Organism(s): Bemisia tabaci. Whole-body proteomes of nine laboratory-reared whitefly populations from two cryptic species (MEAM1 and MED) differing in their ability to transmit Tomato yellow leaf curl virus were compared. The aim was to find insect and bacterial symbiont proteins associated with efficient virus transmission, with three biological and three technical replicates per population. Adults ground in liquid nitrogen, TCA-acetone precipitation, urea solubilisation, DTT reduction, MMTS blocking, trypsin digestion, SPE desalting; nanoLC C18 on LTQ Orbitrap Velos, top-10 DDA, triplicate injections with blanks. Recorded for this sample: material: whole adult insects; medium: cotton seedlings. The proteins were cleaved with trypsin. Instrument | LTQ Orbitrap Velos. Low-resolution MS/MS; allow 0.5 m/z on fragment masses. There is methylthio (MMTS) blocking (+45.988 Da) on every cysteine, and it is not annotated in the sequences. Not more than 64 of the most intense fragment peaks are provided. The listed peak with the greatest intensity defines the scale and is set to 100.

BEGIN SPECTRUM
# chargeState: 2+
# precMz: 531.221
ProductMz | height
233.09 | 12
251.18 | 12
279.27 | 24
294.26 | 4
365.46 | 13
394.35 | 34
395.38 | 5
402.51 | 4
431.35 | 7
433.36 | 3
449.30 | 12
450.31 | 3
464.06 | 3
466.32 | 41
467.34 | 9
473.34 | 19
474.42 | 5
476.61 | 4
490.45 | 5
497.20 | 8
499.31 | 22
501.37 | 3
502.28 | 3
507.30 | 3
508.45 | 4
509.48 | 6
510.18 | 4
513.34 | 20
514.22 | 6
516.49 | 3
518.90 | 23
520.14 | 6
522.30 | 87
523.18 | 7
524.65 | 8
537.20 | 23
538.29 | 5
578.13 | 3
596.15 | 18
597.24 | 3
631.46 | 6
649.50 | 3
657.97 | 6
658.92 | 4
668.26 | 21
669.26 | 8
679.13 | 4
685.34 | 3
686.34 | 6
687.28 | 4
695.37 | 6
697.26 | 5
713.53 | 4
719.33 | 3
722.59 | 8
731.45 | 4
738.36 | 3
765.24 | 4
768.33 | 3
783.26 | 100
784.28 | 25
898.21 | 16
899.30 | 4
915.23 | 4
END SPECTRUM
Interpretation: YDDMATAM[+15.9949]K
ID confidence: very likely, 90%
Competing matches: none close
Calculated mass: 1060.4205 Da | Source protein: 14-3-3 protein zeta (BEMITA_LOCUS724, A0A7S5HG63) | Species: Bemisia tabaci | Order not fixed by the main ion series: none
Interpreted peaks: 251.18 is a2; 279.27 is b2; 294.26 is y2; 394.35 is b3; 395.38 is b3 M+1; 466.32 is y4; 467.34 is y4 M+1; 522.30 is p-H2O^2; 537.20 is y5; 538.29 is y5 M+1; 578.13 is b5-H2O; 596.15 is b5; 597.24 is b5 M+1; 668.26 is y6; 679.13 is b6-H2O; 697.26 is b6; 765.24 is y7-H2O; 768.33 is b7; 783.26 is y7; 784.28 is y7 M+1; 898.21 is y8; 899.30 is y8 M+1; 915.23 is b8